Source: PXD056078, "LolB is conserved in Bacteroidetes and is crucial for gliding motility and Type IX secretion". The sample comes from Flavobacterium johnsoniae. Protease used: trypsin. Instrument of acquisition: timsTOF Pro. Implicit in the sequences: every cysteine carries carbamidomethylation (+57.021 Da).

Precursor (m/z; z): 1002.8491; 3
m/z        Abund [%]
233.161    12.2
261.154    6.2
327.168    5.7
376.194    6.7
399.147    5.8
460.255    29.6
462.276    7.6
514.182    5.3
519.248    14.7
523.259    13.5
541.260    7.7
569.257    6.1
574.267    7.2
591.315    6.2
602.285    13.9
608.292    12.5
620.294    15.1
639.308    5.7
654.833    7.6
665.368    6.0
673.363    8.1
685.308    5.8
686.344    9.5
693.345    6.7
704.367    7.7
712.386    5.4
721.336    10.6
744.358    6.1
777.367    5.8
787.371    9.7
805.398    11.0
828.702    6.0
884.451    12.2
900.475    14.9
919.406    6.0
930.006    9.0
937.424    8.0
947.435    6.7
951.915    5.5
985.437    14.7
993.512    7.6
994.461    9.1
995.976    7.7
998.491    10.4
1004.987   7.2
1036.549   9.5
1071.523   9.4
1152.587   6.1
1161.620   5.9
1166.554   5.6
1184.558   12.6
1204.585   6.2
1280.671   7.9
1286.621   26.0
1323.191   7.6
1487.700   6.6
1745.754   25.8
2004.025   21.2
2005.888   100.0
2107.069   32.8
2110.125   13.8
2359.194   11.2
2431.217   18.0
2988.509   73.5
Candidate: no peptide assigned
Precursor neutral mass: 3005.525 Da